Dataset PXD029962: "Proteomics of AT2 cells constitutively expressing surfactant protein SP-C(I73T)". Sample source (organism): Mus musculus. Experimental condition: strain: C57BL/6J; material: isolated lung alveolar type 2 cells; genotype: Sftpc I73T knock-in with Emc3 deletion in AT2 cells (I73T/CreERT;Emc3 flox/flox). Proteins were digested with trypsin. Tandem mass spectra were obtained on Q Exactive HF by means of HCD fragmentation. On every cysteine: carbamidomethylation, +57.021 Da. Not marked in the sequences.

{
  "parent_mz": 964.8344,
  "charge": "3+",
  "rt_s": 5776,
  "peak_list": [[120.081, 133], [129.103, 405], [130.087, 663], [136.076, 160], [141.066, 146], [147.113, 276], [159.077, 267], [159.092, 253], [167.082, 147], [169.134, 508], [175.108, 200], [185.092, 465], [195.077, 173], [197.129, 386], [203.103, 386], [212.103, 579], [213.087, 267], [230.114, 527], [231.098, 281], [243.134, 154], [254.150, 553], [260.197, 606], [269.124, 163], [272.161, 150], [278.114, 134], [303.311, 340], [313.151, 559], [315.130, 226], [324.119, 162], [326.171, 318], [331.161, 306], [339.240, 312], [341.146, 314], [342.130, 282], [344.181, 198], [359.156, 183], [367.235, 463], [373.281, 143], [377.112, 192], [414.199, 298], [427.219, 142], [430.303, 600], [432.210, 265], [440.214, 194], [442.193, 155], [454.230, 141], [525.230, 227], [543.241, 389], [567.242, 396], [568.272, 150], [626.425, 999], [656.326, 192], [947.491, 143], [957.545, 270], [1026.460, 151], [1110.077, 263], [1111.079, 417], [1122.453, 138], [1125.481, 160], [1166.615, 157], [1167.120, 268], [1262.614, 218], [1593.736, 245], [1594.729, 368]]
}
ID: TTQTELPVENQPRPTAGDEMAPVGILK
How sure: 0.90
Modified residues: none | Chemical formula: C124H206N34O43S | Error: +4.0 ppm | Explained intensity: 61% | Bonds covered: 12 of 26 | Observed mass: 2891.481 Da
Peak labels: 129.103 (y_1-H2O) | 130.087 (y_1-NH3) | 147.113 (y_1) | 175.108 (a_2) | 185.092 (b_2-H2O) | 203.103 (b_2) | 212.103 (internal TAG-H2O) | 230.114 (internal TAG) | 254.150 (internal PVG) | 260.197 (y_2) | 313.151 (b_3-H2O) | 326.171 (internal PVE) | 331.161 (b_3) | 341.146 (internal QTE-H2O) | 344.181 (internal TEL) | 359.156 (internal QTE) | 367.235 (internal PVGI) | 373.281 (y_3) | 414.199 (b_4-H2O) | 430.303 (y_4) | 432.210 (b_4) | 440.214 (internal PVEN) | 442.193 (internal PTAGD) | 543.241 (b_5-H2O) | 568.272 (internal PVENQ) | 626.425 (y_6) | 656.326 (b_6-H2O) | 947.491 (y_18++) | 957.545 (y_9) | 1110.077 (y_21++) | 1166.615 (y_22++) | 1167.120 (y_22++ M+1)